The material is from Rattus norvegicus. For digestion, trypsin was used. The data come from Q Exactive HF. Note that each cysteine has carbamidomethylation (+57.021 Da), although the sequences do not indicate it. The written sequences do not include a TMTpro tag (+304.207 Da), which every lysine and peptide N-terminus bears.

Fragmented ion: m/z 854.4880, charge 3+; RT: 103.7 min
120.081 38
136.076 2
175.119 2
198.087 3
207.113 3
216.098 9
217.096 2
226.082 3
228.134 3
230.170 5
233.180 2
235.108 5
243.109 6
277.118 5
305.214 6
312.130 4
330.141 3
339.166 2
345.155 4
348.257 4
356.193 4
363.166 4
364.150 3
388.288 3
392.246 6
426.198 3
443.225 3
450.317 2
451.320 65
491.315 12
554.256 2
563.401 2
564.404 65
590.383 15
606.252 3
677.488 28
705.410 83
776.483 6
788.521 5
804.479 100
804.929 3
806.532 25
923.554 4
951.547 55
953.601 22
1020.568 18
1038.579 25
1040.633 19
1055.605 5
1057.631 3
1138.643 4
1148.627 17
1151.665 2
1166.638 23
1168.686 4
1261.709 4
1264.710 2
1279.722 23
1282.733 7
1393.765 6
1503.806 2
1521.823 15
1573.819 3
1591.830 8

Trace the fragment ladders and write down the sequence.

Precursor m/z 854.4880, charge 3+, neutral mass 2560.442 Da.

For the y series, read from the C-terminus and start from water plus a proton (19.018):
y1 451.320: +432.302 = K(+304.21)
y2 564.404: +113.084 = L/I
y3 677.488: +113.084 = L/I
y4 806.532: +129.044 = E
y5 953.601: +147.069 = F
y6 1040.633: +87.032 = S
y7 1168.686: +128.053 = Q
y8 1282.733: +114.047 = N
End of the y ladder to MH+: 1278.72 = an unresolved gap

We read the b series from the N-terminus, starting from a proton (1.007):
b1 392.246: +391.239 = S with the terminal +304.21
b2 491.315: +99.069 = V
b3 590.383: +99.068 = V
b4 705.410: +115.027 = D
b5 804.479: +99.069 = V
b6 951.547: +147.068 = F
b7 1038.579: +87.032 = S
b8 1166.638: +128.059 = Q
b9 1279.722: +113.084 = L/I
b10 1393.765: +114.043 = N
b11 1521.823: +128.058 = Q

Peptide matched to the spectrum: SVVDVFSQLNQSFEIIK, computed mass 2560.440 Da. Caveat: nothing in these steps tells L from I.

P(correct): 0.99
Ion assignments: 120.081 is F immonium, 198.087 is int(SQ-H2O), 207.113 is int(FS-CO), 216.098 is int(SQ), 217.096 is int(FS-H2O), 228.134 is int(LN), 235.108 is int(FS), 243.109 is int(NQ), 277.118 is int(FE), 305.214 is cleaved tag, 312.130 is int(NQS-H2O), 330.141 is int(NQS), 345.155 is int(FSQ-H2O), 356.193 is int(QLN), 363.166 is int(FSQ), 364.150 is int(SFE), 392.246 is b1, 443.225 is int(SQLN), 451.320 is y1, 491.315 is b2, 564.404 is y2, 590.383 is b3, 677.488 is y3, 705.410 is b4, 776.483 is a5, 788.521 is y4-H2O, 804.479 is b5, 806.532 is y4, 923.554 is a6, 951.547 is b6, 953.601 is y5, 1020.568 is b7-H2O, 1038.579 is b7, 1040.633 is y6, 1138.643 is a8, 1148.627 is b8-H2O, 1151.665 is y7-NH3, 1166.638 is b8, 1168.686 is y7, 1261.709 is b9-H2O, 1279.722 is b9, 1282.733 is y8, 1393.765 is b10, 1503.806 is b11-H2O, 1521.823 is b11, 1591.830 is b12-NH3